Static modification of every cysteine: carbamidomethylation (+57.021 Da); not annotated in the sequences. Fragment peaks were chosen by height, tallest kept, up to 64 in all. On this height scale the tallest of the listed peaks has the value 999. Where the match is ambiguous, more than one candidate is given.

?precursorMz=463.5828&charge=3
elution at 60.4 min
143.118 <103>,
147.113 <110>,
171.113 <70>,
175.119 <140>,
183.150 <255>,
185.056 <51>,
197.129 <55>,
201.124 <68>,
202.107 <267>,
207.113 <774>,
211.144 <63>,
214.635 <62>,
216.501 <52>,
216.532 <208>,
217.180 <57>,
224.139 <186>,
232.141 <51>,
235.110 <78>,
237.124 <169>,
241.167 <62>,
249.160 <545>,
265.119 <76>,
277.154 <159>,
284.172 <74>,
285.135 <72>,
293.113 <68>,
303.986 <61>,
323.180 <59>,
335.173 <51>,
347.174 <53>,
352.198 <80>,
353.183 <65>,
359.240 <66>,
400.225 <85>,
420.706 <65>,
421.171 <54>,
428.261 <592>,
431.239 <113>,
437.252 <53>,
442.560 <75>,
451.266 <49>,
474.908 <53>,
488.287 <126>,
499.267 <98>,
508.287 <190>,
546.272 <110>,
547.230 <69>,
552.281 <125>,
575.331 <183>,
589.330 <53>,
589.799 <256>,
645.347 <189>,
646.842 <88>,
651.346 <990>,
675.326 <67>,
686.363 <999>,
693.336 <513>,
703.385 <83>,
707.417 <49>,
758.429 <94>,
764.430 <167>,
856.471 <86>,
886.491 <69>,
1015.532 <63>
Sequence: PLYEQLHAYVR 0.99
PTMs: none
Calculated monoisotopic mass: 1387.7248 Da
Error: +1.2 ppm
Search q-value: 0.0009
Organism: Bos taurus
Observed mass: 1387.727 Da
Residues the ladder does not order: P1-L2, Y9-V10
Fragment assignments: 175.119 y1, 437.252 y3, 508.287 y4, 645.347 y5, 323.180 y5 2+, 758.429 y6, 886.491 y7, 1015.532 y8, 589.799 y9 2+, 211.144 b2, 499.267 y8-H2O 2+, 183.150 a2

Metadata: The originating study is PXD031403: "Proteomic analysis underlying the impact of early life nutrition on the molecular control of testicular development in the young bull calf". Species sampled: Bos taurus. Conditions of this sample: material: testes parenchyma. Protease: trypsin. Note that the data were acquired on Q Exactive with HCD fragmentation.